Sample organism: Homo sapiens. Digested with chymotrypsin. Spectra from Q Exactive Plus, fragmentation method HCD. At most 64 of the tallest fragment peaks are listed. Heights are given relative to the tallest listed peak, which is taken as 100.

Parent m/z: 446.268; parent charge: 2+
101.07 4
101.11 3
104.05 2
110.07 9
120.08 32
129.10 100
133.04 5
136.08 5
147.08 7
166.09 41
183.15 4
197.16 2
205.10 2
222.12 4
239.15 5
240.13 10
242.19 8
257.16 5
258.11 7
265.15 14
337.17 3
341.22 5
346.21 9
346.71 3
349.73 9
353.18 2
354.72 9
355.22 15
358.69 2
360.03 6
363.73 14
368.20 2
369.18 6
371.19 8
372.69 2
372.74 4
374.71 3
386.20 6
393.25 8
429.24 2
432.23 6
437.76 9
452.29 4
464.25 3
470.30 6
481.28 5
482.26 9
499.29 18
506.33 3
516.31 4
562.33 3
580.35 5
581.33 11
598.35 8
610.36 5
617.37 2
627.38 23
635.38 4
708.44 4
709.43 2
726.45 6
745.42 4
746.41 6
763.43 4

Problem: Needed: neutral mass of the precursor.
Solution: 890.521 Da [(m/z − 1.00728) × 2].

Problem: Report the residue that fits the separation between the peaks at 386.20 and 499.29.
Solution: Delta = 113.09; match: leucine or isoleucine (L/I) (residue mass 113.08).

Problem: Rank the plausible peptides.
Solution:
#1 KQEIKVF (prob. 99%)

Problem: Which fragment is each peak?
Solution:
imm(Q): 101.07
a1+: 101.11
imm(F): 120.08
y1+: 166.09
b2-H2O+: 239.15
b2-NH3+: 240.13
internal-IK: 242.19
b2+: 257.16
internal-QE: 258.11
y2+: 265.15
internal-QEI-H2O: 353.18
b6-H2O++: 354.72
b6-NH3++: 355.22
b6++: 363.73
b3-H2O+: 368.20
b3-NH3+: 369.18
internal-QEI: 371.19
b3+: 386.20
y3+: 393.25
parent-NH3++: 437.76
internal-EIKV: 470.30
b4-H2O+: 481.28
b4-NH3+: 482.26
b4+: 499.29
y4+: 506.33
b5-NH3+: 610.36
y5-H2O+: 617.37
b5+: 627.38
y5+: 635.38
b6-H2O+: 708.44
b6+: 726.45
y6-H2O+: 745.42
y6-NH3+: 746.41
y6+: 763.43

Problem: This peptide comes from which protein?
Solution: AP-2 complex subunit beta (AP2B1, P63010), residues 318 to 324.

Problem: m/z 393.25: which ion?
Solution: It is y3+ at m/z 393.25: the last 3 residues (KVF), charge 1+.

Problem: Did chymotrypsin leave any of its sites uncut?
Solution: There are none.